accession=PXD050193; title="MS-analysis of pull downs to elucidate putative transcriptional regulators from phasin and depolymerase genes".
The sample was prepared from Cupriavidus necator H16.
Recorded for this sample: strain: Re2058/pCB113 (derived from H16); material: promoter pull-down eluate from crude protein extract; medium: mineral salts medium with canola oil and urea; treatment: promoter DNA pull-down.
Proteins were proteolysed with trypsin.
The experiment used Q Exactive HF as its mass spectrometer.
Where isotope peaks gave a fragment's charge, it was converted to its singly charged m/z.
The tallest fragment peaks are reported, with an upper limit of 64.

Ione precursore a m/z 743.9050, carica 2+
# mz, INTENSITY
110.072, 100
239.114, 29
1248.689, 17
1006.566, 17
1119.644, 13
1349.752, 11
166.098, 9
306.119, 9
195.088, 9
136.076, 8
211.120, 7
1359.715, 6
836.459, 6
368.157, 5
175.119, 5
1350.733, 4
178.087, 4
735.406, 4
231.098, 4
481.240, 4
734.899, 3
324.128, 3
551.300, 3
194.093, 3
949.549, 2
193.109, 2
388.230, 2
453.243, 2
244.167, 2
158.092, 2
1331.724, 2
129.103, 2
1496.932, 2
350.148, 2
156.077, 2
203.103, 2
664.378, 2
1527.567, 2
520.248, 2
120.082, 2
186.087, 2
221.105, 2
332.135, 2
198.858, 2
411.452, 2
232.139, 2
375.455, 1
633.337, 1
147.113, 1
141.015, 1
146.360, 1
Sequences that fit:
- HTEIGLTAIYGVGR (confident)
Modified residues: none; Formula: C66H107N19O20; Calculated monoisotopic mass: 1485.7940 Da; Error: +1.0 ppm; Bonds covered: 12 of 13; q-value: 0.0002; Measured neutral mass: 1485.795 Da; Stretches of unproven order: G11-V12
Ions assigned:
110.072	immonium H
239.114	b2
1248.689	y12
1006.566	y10
1119.644	y11
1349.752	y13
136.076	immonium Y
211.120	a2
836.459	y8
368.157	b3
175.119	y1
735.406	y7
231.098	int. TE
481.240	b4
734.899	p-H2O^2
551.300	y5
949.549	y9
388.230	y4
453.243	a4
158.092	y1-NH3
1331.724	y13-H2O
350.148	b3-H2O
203.103	int. TE-CO
664.378	y6
520.248	b5-H2O
221.105	b2-H2O
232.139	y2
633.337	b6-H2O